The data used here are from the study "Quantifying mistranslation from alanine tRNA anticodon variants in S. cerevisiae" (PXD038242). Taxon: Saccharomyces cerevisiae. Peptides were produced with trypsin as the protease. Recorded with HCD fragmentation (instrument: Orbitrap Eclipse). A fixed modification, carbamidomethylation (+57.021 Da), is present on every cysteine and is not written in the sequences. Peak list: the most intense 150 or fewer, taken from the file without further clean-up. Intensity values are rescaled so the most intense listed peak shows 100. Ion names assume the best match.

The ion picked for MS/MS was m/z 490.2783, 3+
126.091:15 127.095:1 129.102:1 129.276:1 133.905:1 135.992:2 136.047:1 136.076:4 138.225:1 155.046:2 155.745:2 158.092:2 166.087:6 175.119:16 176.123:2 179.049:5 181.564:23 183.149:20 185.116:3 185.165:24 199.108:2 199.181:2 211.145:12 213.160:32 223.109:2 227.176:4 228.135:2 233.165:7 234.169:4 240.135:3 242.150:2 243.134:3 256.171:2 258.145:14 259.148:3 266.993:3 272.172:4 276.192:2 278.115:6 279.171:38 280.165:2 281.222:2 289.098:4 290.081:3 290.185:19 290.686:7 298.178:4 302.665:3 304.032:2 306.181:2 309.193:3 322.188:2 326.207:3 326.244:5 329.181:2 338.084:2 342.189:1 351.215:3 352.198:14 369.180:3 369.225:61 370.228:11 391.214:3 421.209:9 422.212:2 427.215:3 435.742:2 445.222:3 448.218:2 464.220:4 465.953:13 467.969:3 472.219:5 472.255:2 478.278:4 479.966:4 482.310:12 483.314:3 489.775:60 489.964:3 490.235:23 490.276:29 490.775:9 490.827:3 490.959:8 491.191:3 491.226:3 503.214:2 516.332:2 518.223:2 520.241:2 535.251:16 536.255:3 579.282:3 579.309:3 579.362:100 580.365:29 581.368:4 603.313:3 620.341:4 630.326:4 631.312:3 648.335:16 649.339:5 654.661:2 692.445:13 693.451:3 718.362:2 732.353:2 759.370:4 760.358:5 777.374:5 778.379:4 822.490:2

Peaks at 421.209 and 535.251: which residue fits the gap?
A residue mass of 114.043, that of asparagine (N), matches the observed gap of 114.042.

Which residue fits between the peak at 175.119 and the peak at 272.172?
The separation is 97.053, consistent with proline (P) at residue mass 97.053.

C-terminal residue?
Arginine, written R.

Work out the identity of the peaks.
126.091 immonium K(ac)-NH3 | 127.095 immonium K(ac)-NH3 iso1 | 136.076 immonium Y | 158.092 y1-NH3 | 175.119 y1 | 176.123 y1 iso1 | 183.149 internal-LP-CO | 185.116 y3++ | 211.145 internal-LP | 228.135 internal-NI | 240.135 b2-H2O | 243.134 internal-IE | 258.145 b2 | 259.148 b2 iso1 | 272.172 y2 | 278.115 internal-YN | 290.185 y5++ | 290.686 y5++ iso1 | 351.215 y3-H2O | 352.198 y3-NH3 | 369.225 y3 | 370.228 y3 iso1 | 421.209 b3 | 422.212 b3 iso1 | 448.218 internal-K[Acetyl]YN | 482.310 y4 | 483.314 y4 iso1 | 490.276 precursor+++ | 518.223 b4-NH3 | 520.241 internal-YNIE | 535.251 b4 | 536.255 b4 iso1 | 579.362 y5 | 580.365 y5 iso1 | 581.368 y5 iso2 | 620.341 a5 | 630.326 b5-H2O | 631.312 b5-NH3 | 648.335 b5 | 649.339 b5 iso1 | 692.445 y6 | 693.451 y6 iso1 | 759.370 b6-H2O | 760.358 b6-NH3 | 777.374 b6 | 778.379 b6 iso1

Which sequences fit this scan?
SK[Acetyl]YNIELPLPPR
Reliability: 85%
Close rivals: [Acetyl]-SKYNIELPLPPR - 15%
The doubt is over which residue is modified.

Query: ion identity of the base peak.
m/z 579.362, ion y5, the last 5 residues (PLPPR), charge 1+.

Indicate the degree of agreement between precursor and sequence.
By calculation the m/z is 490.2768, which means an error of +3.1 ppm.

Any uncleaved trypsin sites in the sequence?
No missed sites.